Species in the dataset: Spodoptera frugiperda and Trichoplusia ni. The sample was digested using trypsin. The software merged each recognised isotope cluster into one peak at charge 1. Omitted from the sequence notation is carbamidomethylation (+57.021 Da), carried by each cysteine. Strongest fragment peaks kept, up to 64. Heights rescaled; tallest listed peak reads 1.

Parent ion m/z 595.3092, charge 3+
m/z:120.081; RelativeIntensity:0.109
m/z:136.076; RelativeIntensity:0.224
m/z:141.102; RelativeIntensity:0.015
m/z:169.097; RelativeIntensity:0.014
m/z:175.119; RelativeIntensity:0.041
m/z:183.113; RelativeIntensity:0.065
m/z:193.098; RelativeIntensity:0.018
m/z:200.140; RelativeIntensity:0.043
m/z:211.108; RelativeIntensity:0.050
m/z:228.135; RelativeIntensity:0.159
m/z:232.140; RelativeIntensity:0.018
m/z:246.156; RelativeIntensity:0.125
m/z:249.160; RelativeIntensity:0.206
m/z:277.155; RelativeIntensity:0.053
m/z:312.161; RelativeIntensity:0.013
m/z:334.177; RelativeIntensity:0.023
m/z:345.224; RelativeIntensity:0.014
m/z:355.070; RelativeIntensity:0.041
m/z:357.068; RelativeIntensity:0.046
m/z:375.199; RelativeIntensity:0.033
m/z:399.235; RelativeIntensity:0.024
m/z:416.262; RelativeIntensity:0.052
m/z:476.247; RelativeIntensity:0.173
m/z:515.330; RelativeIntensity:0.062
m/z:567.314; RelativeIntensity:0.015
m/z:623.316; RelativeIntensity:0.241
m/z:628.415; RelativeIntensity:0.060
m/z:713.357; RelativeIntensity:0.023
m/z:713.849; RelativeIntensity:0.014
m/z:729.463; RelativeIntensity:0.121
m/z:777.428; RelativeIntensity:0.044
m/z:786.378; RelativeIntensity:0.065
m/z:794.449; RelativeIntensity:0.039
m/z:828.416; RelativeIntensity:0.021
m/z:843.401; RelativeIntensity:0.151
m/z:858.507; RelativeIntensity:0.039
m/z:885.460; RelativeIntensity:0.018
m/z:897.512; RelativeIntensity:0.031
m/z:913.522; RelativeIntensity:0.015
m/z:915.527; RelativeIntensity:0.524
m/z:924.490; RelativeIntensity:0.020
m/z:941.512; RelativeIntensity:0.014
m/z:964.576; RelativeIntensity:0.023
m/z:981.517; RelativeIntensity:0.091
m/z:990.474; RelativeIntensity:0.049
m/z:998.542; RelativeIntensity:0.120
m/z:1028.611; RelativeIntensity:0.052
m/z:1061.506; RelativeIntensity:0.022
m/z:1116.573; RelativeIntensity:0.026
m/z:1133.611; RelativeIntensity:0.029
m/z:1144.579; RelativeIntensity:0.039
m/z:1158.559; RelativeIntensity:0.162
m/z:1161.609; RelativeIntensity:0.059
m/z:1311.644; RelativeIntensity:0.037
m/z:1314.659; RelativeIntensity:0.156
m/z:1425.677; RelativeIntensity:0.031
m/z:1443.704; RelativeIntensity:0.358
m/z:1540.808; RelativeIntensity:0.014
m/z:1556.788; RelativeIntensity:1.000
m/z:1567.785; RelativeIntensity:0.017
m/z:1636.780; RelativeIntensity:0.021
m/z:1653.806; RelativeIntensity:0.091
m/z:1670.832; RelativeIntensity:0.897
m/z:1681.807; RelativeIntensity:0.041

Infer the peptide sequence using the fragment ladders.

Charge 3+ and m/z 595.3092 put the neutral mass of the precursor at 1782.906 Da.

Reading from the C-terminal end, the y series starts at water plus a proton (19.018):
y1 175.119: +156.101 = R
y2 246.156: +71.037 = A
y3 375.199: +129.043 = E
y4 476.247: +101.048 = T
y5 623.316: +147.069 = F
y6 786.378: +163.062 = Y
y7 843.401: +57.023 = G
y8 990.474: +147.073 = F
y9 1061.506: +71.032 = A
y10 1158.559: +97.053 = P
y11 1314.659: +156.100 = R
y12 1443.704: +129.045 = E
y13 1556.788: +113.084 = L/I
y14 1670.832: +114.044 = N
Taking the last y ion from MH+ leaves 113.08 = L/I

The b series goes from the N-terminus, and its starting value is a proton (1.007):
b2 228.135: +227.128 = possibly A + R, or L/I + N, or Q + V (order not shown)
b? 794.449: +566.314 = an unassigned stretch
b? 998.542: +204.093 = possibly F + G (order not shown)
b? 1161.609: +163.067 = Y

Sequence matched: LNIERPAFGYFTEAR (theoretical mass 1782.905 Da). The mass differences alone cannot distinguish L from I.

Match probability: 0.99
Interpreted peaks: {"y13": 1556.788, "y14": 1670.832, "y12": 1443.704, "y5": 623.316, "immonium Y": 136.076, "y4": 476.247, "y10": 1158.559, "b2": 228.135, "y11": 1314.659, "y7": 843.401, "y2": 246.156, "b9": 998.542, "immonium F": 120.081, "b9-NH3": 981.517, "y14-NH3": 1653.806, "y6": 786.378, "b10": 1161.609, "b2-NH3": 211.108, "y8": 990.474, "b7-NH3": 777.428, "a2": 200.140, "y1": 175.119, "b10-NH3": 1144.579, "b7": 794.449, "y3": 375.199, "a10": 1133.611, "int IER": 399.235, "y12-H2O++": 713.357, "y9": 1061.506, "b8-NH3": 924.490, "int PA-CO": 141.102, "y12-NH3++": 713.849, "int PA": 169.097, "y5++": 312.161}